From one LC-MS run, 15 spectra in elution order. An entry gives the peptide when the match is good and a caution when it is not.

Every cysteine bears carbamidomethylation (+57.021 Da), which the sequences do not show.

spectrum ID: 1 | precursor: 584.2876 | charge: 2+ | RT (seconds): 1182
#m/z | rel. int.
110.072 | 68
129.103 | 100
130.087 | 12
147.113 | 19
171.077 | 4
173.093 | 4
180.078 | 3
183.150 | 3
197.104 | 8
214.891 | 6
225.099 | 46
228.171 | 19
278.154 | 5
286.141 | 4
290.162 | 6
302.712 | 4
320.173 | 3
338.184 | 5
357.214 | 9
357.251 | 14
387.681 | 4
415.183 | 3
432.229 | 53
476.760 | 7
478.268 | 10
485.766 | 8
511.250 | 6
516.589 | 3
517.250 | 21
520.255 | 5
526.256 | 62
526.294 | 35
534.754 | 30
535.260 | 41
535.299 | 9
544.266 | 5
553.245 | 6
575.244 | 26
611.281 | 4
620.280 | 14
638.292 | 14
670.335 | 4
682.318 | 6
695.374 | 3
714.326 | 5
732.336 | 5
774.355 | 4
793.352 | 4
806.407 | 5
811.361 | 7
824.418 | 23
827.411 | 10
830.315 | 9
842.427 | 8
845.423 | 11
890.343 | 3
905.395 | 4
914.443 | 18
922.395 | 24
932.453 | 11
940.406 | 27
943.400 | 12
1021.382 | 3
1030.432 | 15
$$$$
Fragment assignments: y1-H2O 129.103 | y9²⁺ 534.754 | y8 940.406 | y8-H2O 922.395 | y1 147.113 | b2 228.171 | y3 357.251 | y1-NH3 130.087 | b3 357.214 | parent-H3PO4²⁺ 535.299 | y8-H3PO4 842.427 | y9-H3PO4²⁺ 485.766 | y7 811.361 | y6 682.318 | y7-H2O 793.352 | y5 611.281
Putative peptide: VKEEASS(ph)PLK, likely, 75%; else VKEEAS(ph)SPLK, long shot, 25%

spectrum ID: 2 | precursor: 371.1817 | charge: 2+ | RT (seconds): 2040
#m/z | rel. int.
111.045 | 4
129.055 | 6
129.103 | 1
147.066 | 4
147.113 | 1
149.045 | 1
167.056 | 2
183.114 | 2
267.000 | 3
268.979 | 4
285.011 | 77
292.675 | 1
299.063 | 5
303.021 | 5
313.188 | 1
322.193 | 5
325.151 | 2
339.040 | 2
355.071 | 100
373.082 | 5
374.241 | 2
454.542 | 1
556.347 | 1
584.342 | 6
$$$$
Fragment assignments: parent-H3PO4²⁺ 322.193 | y1-H2O 129.103 | y1 147.113 | y6-H3PO4 556.347
Putative peptide: SS(ph)GGLLK, toss-up, 50%; else S(ph)SGGLLK, toss-up, 40%

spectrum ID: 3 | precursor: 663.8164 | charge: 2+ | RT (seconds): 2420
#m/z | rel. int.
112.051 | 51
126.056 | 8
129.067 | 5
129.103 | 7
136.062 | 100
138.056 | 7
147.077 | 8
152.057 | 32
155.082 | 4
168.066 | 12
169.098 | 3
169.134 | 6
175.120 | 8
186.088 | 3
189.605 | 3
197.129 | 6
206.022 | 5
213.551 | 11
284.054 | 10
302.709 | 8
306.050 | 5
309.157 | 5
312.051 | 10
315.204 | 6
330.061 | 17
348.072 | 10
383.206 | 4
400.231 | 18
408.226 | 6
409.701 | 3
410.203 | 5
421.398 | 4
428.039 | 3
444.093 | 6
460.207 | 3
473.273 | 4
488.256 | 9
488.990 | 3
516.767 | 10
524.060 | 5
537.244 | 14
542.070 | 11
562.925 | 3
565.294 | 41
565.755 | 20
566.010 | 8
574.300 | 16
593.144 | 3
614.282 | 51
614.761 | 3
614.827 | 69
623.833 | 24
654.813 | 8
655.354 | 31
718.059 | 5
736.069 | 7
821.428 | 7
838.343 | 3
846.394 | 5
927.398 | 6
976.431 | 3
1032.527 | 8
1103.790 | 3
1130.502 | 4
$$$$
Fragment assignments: parent-H3PO4²⁺ 614.827 | y12²⁺ 614.282 | y12-H3PO4²⁺ 565.294 | y6 655.354 | y11²⁺ 565.755 | y3 400.231 | b7-H3PO4 574.300 | y10²⁺ 537.244 | y11-H3PO4²⁺ 516.767 | y10-H3PO4²⁺ 488.256 | y11-H3PO4 1032.527 | y1 175.120 | parent-H2O²⁺ 654.813 | y8-H3PO4 821.428 | a2 169.134 | b10 927.398 | b5 408.226 | b2 197.129 | PGPG internal 309.157 | PG internal 155.082 | y3-NH3 383.206 | y11 1130.502 | y9 976.431 | AP internal 169.098 | y8²⁺ 460.207
Putative peptide: VPGPGPS(ph)PSAPQR, near certain, 99%

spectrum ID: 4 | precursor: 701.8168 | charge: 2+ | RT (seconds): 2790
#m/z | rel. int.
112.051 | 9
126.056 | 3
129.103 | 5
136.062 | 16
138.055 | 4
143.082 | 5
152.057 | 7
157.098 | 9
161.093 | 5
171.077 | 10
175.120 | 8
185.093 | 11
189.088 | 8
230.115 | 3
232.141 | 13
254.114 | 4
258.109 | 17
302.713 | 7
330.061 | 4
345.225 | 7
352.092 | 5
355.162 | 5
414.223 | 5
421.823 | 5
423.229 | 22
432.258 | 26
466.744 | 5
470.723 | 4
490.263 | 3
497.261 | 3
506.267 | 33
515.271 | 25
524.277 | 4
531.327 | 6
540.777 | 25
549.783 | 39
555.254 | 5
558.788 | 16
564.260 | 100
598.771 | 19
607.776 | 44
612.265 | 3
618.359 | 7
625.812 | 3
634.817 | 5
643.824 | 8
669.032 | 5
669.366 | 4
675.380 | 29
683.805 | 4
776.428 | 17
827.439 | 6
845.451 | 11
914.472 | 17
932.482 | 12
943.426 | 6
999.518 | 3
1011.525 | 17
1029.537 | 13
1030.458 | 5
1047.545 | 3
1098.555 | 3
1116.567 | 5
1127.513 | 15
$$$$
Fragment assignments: y11²⁺ 564.260 | y12²⁺ 607.776 | y7 675.380 | y4 432.258 | y11-H3PO4²⁺ 515.271 | y9-H3PO4²⁺ 423.229 | y12-H2O²⁺ 598.771 | y8 776.428 | b3-H2O 258.109 | y12-H3PO4²⁺ 558.788 | y11 1127.513 | y2 232.141 | y11-H3PO4 1029.537 | y10-H3PO4 932.482 | SP internal 185.093 | y9-H3PO4 845.451 | b2-H2O 171.077 | SP-CO internal 157.098 | b2 189.088 | y1 175.120 | y6 618.359 | y3 345.225 | y9 943.426 | y5 531.327 | PSS(ph) internal 352.092 | y10 1030.458 | y12-H3PO4 1116.567 | a2 161.093 | y11-H2O²⁺ 555.254 | b4-H2O 355.162 | y10-H3PO4²⁺ 466.744
Putative peptide: TSSPSS(ph)TGSVSLGR, near certain, 98%

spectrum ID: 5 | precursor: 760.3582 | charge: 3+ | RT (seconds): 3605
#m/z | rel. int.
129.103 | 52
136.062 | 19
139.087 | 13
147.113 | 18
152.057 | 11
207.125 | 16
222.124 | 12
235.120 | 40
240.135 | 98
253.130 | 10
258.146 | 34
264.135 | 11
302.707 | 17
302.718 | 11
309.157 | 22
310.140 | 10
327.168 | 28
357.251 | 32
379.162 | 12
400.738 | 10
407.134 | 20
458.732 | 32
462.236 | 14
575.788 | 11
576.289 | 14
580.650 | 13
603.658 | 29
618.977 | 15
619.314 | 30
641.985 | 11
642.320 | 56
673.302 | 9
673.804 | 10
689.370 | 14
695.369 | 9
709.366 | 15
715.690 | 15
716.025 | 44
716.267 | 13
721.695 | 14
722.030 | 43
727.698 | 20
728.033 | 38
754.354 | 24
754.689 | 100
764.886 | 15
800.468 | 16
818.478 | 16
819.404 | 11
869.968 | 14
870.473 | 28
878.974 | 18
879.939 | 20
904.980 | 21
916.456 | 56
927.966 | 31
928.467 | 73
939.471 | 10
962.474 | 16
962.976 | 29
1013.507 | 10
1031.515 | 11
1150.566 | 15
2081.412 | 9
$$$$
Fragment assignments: parent-NH3³⁺ 754.689 | b2-H2O 240.135 | y8 916.456 | y1-H2O 129.103 | PH internal 235.120 | parent-H3PO4³⁺+i 728.033 | b2 258.146 | y8²⁺ 458.732 | y3 357.251 | y17²⁺ 927.966 | y17³⁺+i 619.314 | y18-H3PO4²⁺+i 962.976 | b3-H3PO4 327.168 | parent-H2O³⁺ 754.354 | parent-H3PO4³⁺ 727.698 | b3-H2O 407.134 | y17-H3PO4²⁺ 878.974 | y1 147.113 | y18-H3PO4²⁺ 962.474 | y8-H3PO4 818.478 | PH-CO internal 207.125 | y10 1150.566 | y13²⁺ 709.366 | y17³⁺ 618.977 | y14-NH3²⁺ 764.886 | y10²⁺+i 576.289 | b6-H2O 716.267 | b10-H3PO4 1031.515 | y10²⁺ 575.788 | y7 819.404 | PPD internal 310.140 | b12-H2O²⁺+i 673.804 | b12-H2O²⁺ 673.302
Putative peptide: EKS(ph)PPDQPAVPHPPPST(ph)PIK, toss-up, 55%; else EKS(ph)PPDQPAVPHPPPS(ph)TPIK, long shot, 35%

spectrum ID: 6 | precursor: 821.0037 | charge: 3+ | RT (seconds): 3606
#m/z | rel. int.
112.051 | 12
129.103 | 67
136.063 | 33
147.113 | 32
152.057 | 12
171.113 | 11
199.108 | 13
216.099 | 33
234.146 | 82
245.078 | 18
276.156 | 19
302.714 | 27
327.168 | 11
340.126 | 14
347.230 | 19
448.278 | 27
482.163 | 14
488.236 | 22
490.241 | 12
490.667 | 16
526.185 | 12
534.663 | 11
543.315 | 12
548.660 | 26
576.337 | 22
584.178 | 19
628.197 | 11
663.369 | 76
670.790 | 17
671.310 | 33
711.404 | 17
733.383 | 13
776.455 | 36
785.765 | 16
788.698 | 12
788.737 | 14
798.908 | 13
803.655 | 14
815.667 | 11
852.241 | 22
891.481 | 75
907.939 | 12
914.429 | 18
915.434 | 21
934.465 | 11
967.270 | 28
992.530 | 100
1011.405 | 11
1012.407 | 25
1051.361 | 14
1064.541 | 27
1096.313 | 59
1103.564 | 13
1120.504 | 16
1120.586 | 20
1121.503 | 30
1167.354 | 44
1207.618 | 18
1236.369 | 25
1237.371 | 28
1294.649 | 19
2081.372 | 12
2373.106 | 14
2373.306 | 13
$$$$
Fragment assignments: y9 992.530 | y2 234.146 | y6 663.369 | y8 891.481 | y1-H2O 129.103 | b9 1096.313 | b10 1167.354 | y7 776.455 | SQ internal 216.099 | y1 147.113 | b8 967.270 | b11-H2O+i 1237.371 | y4 448.278 | b9²⁺ 548.660 | b11-H2O 1236.369 | y5 576.337 | b7 852.241 | y10 1120.586 | y3 347.230 | y12 1294.649 | b10²⁺ 584.178 | y11 1207.618 | ED internal 245.078 | b14²⁺ 785.765 | b3 340.126 | y10-NH3 1103.564
Putative peptide: DSHS(ph)SEEDEASSQTDLSQTISK, toss-up, 50%; else DSHSS(ph)EEDEASSQTDLSQTISK, toss-up, 45%

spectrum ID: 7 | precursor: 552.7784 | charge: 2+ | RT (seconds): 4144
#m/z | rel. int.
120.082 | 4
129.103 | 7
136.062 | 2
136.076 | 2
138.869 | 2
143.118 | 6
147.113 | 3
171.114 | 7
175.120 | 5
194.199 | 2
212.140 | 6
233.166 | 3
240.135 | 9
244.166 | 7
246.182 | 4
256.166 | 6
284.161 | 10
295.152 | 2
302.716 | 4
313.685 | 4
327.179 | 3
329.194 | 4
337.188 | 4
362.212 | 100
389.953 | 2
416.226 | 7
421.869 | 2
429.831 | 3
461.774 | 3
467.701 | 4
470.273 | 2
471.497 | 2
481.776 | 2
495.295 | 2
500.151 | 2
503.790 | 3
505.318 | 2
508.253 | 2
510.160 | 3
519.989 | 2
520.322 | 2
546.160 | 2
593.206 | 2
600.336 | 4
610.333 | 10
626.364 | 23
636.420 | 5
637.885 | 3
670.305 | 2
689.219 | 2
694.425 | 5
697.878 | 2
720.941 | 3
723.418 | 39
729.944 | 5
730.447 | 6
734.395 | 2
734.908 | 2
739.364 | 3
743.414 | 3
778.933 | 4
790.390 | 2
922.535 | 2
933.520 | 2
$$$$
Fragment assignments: y7²⁺ 362.212 | y7 723.418 | y6 626.364 | b3-H3PO4 284.161 | y4 416.226 | y1 175.120 | y6²⁺ 313.685 | y3 329.194 | parent-H3PO4²⁺ 503.790
Putative peptide: TS(ph)LPPISPGR, likely, 65%; else T(ph)SLPPISPGR, long shot, 30%

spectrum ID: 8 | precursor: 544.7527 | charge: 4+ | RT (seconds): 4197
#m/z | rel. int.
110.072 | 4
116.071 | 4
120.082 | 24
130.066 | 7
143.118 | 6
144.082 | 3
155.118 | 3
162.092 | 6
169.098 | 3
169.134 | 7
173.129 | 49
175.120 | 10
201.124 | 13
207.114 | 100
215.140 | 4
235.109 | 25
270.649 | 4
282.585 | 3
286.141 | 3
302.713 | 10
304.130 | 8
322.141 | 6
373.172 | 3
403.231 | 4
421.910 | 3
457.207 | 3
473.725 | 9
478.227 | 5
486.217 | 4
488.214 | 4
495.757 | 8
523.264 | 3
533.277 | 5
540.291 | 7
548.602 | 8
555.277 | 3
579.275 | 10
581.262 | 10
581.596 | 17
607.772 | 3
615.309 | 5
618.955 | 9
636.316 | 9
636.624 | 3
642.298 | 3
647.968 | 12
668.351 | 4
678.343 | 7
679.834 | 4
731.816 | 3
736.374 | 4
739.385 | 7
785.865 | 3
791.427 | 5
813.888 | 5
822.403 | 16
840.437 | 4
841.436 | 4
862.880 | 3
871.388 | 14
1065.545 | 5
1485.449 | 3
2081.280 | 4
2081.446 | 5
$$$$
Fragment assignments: a2 207.114 | SL-CO internal 173.129 | b2 235.109 | imm. F 120.082 | y15³⁺+i 581.596 | y15-H3PO4²⁺ 822.403 | y15²⁺ 871.388 | SL internal 201.124 | y17³⁺ 647.968 | y1 175.120 | y15³⁺ 581.262 | y11-H3PO4²⁺ 636.316 | y16³⁺ 618.955 | b3-H2O 304.130 | y6 739.385 | y4 540.291 | b3 322.141 | y9²⁺ 533.277 | y9 1065.545 | imm. H 110.072 | y4²⁺ 270.649 | y3 403.231 | y5 668.351 | y7+i 841.436 | y12-H3PO4²⁺ 679.834 | y7 840.437 | y12³⁺ 486.217 | y13-H3PO4²⁺ 736.374 | LGD internal 286.141 | SLGD internal 373.172 | y15-NH3²⁺ 862.880 | y10-H2O²⁺ 607.772 | y11³⁺ 457.207 | y4-NH3 523.264
Putative peptide: SFSLGDLSHS(ph)PQTAQHVER, very likely, 95%

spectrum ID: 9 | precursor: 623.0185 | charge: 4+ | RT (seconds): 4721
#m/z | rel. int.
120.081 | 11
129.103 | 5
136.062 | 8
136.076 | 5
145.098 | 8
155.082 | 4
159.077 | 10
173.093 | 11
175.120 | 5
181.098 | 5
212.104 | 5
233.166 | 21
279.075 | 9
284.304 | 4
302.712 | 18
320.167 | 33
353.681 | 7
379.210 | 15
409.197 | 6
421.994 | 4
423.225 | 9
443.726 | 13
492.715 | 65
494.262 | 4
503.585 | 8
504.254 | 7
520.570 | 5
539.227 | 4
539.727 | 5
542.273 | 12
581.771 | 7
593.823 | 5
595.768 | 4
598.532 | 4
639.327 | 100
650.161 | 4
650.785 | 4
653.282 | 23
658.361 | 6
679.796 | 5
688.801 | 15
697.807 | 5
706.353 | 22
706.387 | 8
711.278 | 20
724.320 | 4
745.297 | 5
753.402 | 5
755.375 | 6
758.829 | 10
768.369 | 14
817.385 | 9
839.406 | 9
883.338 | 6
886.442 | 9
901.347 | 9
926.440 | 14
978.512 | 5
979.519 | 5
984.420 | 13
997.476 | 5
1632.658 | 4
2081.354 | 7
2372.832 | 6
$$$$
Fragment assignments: y5 639.327 | y5²⁺ 320.167 | b13²⁺ 711.278 | y3 379.210 | y8 926.440 | y6 768.369 | y4 542.273 | b2 173.093 | imm. F 120.081 | AS internal 159.077 | b9-H3PO4 901.347 | PPID internal 423.225 | y7 839.406 | a2 145.098 | y1 175.120 | b14-H3PO4²⁺ 697.807 | imm. Y 136.076 | y9 997.476 | b7 745.297 | PPIDA internal 494.262 | b2-H2O 155.082
Putative peptide: TATCHSSSS(ph)PPIDAASAEPYGFR, likely, 70%; else TATCHSSS(ph)SPPIDAASAEPYGFR, long shot, 20%

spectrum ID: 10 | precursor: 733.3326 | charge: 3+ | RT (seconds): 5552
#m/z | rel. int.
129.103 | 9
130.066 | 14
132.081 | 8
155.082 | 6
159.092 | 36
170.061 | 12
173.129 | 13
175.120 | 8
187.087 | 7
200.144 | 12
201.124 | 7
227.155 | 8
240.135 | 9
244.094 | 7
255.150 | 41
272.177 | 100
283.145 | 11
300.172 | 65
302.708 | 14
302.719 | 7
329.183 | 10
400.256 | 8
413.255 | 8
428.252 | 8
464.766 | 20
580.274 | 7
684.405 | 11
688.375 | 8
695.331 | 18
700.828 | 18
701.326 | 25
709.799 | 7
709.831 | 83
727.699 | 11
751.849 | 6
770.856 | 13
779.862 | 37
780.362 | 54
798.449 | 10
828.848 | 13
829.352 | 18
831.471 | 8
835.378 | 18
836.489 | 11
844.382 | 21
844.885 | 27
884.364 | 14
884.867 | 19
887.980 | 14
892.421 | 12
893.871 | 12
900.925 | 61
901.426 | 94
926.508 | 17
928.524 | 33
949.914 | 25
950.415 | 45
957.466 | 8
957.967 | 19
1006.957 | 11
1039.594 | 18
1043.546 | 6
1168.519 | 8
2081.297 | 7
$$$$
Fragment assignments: a2 272.177 | y17-H3PO4²⁺+i 901.426 | y13²⁺ 709.831 | b2 300.172 | y17-H3PO4²⁺ 900.925 | y15-H3PO4²⁺+i 780.362 | y17²⁺+i 950.415 | y15-H3PO4²⁺ 779.862 | imm. W 159.092 | y16-H3PO4²⁺+i 844.885 | y13-H2O²⁺+i 701.326 | y17²⁺ 949.914 | y16-H3PO4²⁺ 844.382 | y16-H2O²⁺+i 884.867 | y15²⁺+i 829.352 | y13-H2O²⁺ 700.828 | y16-H2O²⁺ 884.364 | y15²⁺ 828.848 | b3 413.255 | y18-H3PO4²⁺ 957.466 | y1 175.120 | y5 688.375
Putative peptide: WLLEGT(ph)PSSASEGDEDLRR, likely, 75%; else another sequence or form, long shot, 25%

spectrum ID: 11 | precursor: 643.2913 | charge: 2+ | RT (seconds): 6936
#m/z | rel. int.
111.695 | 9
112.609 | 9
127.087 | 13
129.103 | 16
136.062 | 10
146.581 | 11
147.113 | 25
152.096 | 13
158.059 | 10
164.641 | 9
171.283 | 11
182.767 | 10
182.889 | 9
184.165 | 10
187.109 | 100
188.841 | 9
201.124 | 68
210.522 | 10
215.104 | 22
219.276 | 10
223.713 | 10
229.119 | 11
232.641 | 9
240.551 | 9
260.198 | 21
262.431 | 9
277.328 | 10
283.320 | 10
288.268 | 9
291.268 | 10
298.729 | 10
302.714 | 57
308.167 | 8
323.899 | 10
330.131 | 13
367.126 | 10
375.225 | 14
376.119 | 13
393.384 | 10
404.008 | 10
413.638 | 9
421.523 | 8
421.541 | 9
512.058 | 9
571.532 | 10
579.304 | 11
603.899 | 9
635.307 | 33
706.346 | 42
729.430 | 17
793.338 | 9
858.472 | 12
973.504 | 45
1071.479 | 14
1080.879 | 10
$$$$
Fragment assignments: a2 187.109 | y8-H3PO4 973.504 | y1 147.113 | b2 215.104 | y2 260.198 | y6-H3PO4 729.430 | y1-H2O 129.103 | y8 1071.479 | b3 330.131 | y7-H3PO4 858.472
Putative peptide: DVDETIS(ph)WIK, likely, 65%; else DVDET(ph)ISWIK, long shot, 30%

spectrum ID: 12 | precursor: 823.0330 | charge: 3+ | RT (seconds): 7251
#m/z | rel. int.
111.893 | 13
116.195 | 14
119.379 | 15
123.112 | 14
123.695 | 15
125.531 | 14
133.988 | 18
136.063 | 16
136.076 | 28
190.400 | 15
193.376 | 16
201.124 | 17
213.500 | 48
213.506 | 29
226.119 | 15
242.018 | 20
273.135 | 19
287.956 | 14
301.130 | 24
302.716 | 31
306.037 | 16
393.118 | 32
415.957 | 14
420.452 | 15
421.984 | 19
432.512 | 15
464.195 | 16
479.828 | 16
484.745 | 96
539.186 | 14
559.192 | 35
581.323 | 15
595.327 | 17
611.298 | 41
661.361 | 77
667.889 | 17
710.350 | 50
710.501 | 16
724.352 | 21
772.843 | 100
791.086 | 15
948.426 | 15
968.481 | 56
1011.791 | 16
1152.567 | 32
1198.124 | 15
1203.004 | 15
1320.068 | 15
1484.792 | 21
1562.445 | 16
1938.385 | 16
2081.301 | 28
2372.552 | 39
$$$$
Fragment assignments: y13²⁺ 772.843 | y8²⁺ 484.745 | y8 968.481 | y11-H3PO4²⁺ 611.298 | PQS(ph) internal 393.118 | y10 1152.567 | imm. Y 136.076 | b2 301.130 | a2 273.135 | b3 464.195
Putative peptide: NWYQSMIPQS(ph)PSPPLDEQNR, very likely, 90%

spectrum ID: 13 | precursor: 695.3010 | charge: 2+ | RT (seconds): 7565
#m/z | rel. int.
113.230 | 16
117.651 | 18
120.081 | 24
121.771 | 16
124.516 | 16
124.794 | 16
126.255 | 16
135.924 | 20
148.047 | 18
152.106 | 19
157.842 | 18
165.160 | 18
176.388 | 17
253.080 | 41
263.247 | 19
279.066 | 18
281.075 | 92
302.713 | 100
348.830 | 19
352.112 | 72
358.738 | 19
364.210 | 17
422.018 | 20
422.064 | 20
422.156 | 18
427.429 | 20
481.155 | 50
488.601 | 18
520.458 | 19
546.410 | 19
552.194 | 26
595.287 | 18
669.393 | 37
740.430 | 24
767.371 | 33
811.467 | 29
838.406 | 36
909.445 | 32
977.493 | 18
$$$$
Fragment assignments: b4 481.155 | y7 909.445 | y7-H3PO4 811.467
Putative peptide: SDYDRGRT(ph)PSR, long shot, 35%; else SDYDRGRTPS(ph)R, long shot, 20%; else S(ph)DYDRGRTPSR, long shot, 5%; else another sequence or form, toss-up, 40%

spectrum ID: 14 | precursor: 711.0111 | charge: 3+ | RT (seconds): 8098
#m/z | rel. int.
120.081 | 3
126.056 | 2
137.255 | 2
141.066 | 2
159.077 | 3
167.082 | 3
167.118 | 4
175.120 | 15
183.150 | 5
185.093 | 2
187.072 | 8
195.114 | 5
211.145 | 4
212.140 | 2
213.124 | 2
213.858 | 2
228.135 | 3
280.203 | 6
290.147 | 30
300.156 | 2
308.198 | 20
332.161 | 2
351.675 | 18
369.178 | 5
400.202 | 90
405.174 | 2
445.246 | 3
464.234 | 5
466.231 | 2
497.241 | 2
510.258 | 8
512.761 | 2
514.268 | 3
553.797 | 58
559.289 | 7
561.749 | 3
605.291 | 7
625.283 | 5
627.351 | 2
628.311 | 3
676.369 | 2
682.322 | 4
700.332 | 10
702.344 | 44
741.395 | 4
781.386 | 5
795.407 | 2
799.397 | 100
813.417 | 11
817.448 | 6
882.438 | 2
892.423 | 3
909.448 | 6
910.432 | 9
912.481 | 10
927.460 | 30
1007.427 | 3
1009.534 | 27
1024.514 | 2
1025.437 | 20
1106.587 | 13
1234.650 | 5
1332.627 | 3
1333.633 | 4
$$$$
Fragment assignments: y7 799.397 | y7²⁺ 400.202 | y10²⁺ 553.797 | y6 702.344 | y2 290.147 | b9-H3PO4 927.460 | y9 1009.534 | b9 1025.437 | PPL internal 308.198 | y6²⁺ 351.675 | y1 175.120 | y10 1106.587 | b8-H3PO4 813.417 | y8 912.481 | b7-H3PO4 700.332 | b2 187.072 | PPSID internal 510.258 | y5 605.291 | PSFLN internal 559.289 | b4-H3PO4 369.178 | PP internal 195.114 | b12-H3PO4 1234.650 | PPSIDD internal 625.283 | PL-CO internal 183.150 | y7-H2O 781.386 | b12+i 1333.633 | PP-CO internal 167.118 | PL internal 211.145 | imm. F 120.081 | b12 1332.627 | b9-H2O 1007.427 | LN internal 228.135 | PS-H2O internal 167.082 | a2 159.077 | PSFL internal 445.246 | b10-H3PO4 1024.514 | b5-H3PO4 466.231 | b3 300.156 | y3 405.174 | PSF internal 332.161 | PS internal 185.093
Putative peptide: GELS(ph)PSFLNPPLPPSIDDR, very likely, 90%; else GELSPS(ph)FLNPPLPPSIDDR, long shot, 5%

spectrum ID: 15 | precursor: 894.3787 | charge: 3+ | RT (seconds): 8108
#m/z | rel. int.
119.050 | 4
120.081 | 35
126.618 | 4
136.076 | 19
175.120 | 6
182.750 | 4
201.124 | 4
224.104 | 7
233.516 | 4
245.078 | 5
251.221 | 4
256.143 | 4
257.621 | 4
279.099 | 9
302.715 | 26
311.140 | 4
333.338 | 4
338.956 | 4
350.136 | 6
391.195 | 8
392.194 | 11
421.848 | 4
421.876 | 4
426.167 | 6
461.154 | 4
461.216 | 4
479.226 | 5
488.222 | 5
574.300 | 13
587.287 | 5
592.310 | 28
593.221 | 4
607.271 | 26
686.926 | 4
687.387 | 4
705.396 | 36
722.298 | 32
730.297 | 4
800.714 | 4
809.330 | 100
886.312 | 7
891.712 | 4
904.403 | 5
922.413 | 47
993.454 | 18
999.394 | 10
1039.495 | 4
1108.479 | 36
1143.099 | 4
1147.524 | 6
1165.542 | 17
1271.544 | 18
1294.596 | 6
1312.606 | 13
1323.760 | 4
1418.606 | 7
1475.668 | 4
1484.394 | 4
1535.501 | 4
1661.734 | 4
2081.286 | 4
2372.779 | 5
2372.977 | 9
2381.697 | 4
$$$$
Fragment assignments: y7 809.330 | y8 922.413 | b8-H3PO4 705.396 | y10 1108.479 | imm. F 120.081 | y6 722.298 | b7-H3PO4 592.310 | y5 607.271 | imm. Y 136.076 | y9 993.454 | y11 1271.544 | b12-H3PO4 1165.542 | b13-H3PO4 1312.606 | b5-H3PO4 392.194 | YD internal 279.099 | y3 391.195 | b3-H3PO4 224.104 | y12 1418.606 | y1 175.120 | FYD internal 426.167 | YDA internal 350.136 | ED internal 245.078 | b6-H3PO4 479.226 | y8-H2O 904.403 | y9-H2O²⁺ 488.222 | b16-H3PO4 1661.734 | SI internal 201.124 | FY internal 311.140 | b14-H3PO4 1475.668 | SEDE internal 461.154
Putative peptide: GS(ph)PPASILSEDEFYDALSDSESER, likely, 65%; else GSPPAS(ph)ILSEDEFYDALSDSESER, long shot, 30%

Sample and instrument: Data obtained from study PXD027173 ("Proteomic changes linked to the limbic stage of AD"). The origin of the sample is Homo sapiens. Sample details: material: brain tissue, perirhinal cortex; clinical group: Alzheimer's disease (Braak stage III-IV); extract: Fe(III)-IMAC phosphopeptide enrichment. Enzyme: trypsin. Fragment spectra were generated by HCD and measured on Q Exactive HF.